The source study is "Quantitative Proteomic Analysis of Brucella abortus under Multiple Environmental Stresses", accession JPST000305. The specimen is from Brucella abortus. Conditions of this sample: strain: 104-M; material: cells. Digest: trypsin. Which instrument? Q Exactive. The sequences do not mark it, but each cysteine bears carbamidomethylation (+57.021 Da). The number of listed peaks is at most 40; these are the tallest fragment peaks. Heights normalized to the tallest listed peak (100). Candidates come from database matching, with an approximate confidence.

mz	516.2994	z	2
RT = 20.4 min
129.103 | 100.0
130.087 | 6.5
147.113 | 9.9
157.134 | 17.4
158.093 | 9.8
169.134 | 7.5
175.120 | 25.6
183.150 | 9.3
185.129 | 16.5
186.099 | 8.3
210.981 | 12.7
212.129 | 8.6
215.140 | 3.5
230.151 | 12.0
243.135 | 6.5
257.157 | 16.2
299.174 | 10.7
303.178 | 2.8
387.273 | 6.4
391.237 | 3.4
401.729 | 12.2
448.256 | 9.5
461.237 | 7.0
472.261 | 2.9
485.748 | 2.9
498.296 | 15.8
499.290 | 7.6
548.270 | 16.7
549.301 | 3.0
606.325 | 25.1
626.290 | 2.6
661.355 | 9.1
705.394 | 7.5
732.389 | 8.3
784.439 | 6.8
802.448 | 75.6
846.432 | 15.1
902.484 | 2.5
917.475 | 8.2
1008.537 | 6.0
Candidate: TKPVGTGPFK
Assignment confidence: very strong, 99%
Calculated monoisotopic mass: 1030.5811 Da
Mass error: +3.0 ppm
Intensity explained: 50%
Bonds covered: 7 of 9
Precursor neutral mass: 1030.584 Da
Order not shown by the fragments: T1-K2, P8-F9
Peaks accounted for:
y1-H2O	129.10
y8	802.45
y6	606.33
y8 2+	401.73
b2	230.15
y1	147.11
y4	448.26
y7	705.39
y8-H2O	784.44
y1-NH3	130.09
y3	391.24
y5	549.30